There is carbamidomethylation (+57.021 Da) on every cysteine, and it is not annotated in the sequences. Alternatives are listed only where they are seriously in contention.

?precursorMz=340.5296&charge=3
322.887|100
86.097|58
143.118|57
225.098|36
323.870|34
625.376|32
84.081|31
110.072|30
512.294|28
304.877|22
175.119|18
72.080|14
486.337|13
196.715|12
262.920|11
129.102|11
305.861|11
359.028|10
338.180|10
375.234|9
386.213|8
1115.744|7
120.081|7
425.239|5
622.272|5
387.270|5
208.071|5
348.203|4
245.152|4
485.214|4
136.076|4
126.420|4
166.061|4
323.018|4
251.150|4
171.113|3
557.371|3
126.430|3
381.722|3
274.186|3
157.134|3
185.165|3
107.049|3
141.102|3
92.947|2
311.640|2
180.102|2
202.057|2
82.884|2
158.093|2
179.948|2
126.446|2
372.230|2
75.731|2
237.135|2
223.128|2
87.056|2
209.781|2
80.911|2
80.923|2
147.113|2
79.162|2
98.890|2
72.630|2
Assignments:
ion	m/z
y1+	175.12
y3+	375.23
y4+	512.29
y5+	625.38
y6++	381.72
y7++	425.24
b2+	171.11
y1-NH3+	158.09
a2+	143.12
LSH internal	338.18
Imm-L/I	86.10
Imm-H	110.07
ID: GLSHLHSLR
How sure: very high, 99%
Monoisotopic mass: 1018.5672 Da
Error: -0.2 ppm
Protein: non-specific serine/threonine protein kinase (SMACR_03644, A0A8S9A1X0)
Location: 849-857
Order not fixed by the main ion series: G1-L2, S7-L8

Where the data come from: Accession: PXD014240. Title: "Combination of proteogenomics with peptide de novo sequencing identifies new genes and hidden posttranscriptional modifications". Source species: Sordaria macrospora. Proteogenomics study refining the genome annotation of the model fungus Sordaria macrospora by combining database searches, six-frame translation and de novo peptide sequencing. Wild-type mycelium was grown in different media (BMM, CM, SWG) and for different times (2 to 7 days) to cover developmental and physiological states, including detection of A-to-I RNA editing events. Conditions of this sample: strain: R19027 (wild type); genotype: wild type; genome: PRJNA391581; material: mycelium; time: 7 days; medium: BMM liquid medium; method: trypsin digestion, pH 8. Proteolysis: trypsin.